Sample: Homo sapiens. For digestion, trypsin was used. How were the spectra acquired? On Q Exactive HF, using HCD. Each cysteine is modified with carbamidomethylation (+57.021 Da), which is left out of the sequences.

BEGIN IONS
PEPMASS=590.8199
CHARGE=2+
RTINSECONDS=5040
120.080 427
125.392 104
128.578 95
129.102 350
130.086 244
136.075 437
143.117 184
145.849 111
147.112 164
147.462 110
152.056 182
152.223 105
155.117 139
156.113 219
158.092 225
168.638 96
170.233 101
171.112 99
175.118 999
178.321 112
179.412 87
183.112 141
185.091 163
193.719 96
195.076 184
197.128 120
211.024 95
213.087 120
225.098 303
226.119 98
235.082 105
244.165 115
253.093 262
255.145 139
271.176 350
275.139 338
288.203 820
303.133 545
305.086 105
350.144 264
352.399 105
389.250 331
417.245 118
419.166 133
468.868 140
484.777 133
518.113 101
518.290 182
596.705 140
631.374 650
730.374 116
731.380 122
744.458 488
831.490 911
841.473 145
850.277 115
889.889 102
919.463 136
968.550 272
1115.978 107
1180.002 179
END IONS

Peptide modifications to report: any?
No, there is none to report.

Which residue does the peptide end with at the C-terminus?
Arginine, written R.

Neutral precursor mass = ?
With 1.00728 as the proton mass, (m/z − 1.00728) × 2 = 1179.625 Da.

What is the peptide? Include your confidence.
PDHSIIETLR (prob. 0.99)

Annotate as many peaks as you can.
[(175.118, "y1"), (288.203, "y2"), (389.250, "y3"), (518.290, "y4"), (631.374, "y5"), (744.458, "y6"), (831.490, "y7"), (968.550, "y8"), (484.777, "y8(2+)"), (213.087, "b2"), (350.144, "b3"), (158.092, "y1-17"), (271.176, "y2-17"), (195.076, "b2-18"), (419.166, "b4-18"), (185.091, "a2"), (225.098, "HS internal"), (253.093, "DH internal")]

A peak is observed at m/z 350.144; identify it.
It is b3 at m/z 350.144: the first 3 residues (PDH), charge 1+.